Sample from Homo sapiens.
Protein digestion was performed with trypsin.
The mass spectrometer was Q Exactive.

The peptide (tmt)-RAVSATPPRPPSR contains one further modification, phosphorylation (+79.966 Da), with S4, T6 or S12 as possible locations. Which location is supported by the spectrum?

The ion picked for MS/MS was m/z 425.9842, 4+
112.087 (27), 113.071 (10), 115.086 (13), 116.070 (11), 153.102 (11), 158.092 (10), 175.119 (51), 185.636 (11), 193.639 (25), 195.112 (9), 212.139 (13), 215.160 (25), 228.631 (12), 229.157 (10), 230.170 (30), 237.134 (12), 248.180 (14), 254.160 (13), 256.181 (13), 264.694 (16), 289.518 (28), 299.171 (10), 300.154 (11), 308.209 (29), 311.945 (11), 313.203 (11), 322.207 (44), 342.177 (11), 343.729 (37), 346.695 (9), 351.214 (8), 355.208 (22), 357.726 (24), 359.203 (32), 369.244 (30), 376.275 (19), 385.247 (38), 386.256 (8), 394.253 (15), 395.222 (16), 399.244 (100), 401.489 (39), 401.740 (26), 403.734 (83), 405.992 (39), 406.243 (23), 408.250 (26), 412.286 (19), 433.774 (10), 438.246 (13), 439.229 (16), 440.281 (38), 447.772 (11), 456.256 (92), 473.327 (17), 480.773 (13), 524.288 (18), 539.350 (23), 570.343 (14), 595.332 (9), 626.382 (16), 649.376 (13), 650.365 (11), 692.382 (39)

The peptide is (tmt)-RAVSAT(ph)PPRPPSR; the site is T6. Take b4 2+ at 322.207 and b5 2+ at 357.726: this evidence fits T6 and not S4. Take y3 at 359.203, y7 2+ at 403.734 and y4 at 456.256: this evidence fits T6 and not S12.

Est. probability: 98%
Explained peaks: 112.087 [immonium R-NH3] | 158.092 [y1-NH3] | 175.119 [y1] | 193.639 [b1 2+] | 195.112 [PP internal] | 228.631 [y4 2+] | 229.157 [b2 2+] | 230.170 [tag ion] | 254.160 [PR internal] | 313.203 [b4-H2O 2+] | 322.207 [b4 2+] | 342.177 [y3-NH3] | 346.695 [y6-NH3 2+] | 351.214 [PPR internal] | 355.208 [y6 2+] | 357.726 [b5 2+] | 359.203 [y3] | 395.222 [y7-NH3 2+] | 399.244 [b6-H3PO4 2+] | 401.489 [precursor-H3PO4 4+] | 401.740 [precursor-H3PO4 4+ 13C] | 403.734 [y7 2+] | 438.246 [y4-H2O] | 440.281 [b2-NH3] | 447.772 [b7-H3PO4 2+] | 456.256 [y4] | 480.773 [y9-H3PO4 2+] | 524.288 [y10-H3PO4 2+] | 539.350 [b3-NH3] | 595.332 [y5-NH3] | 626.382 [b4-NH3] | 692.382 [y6-NH3]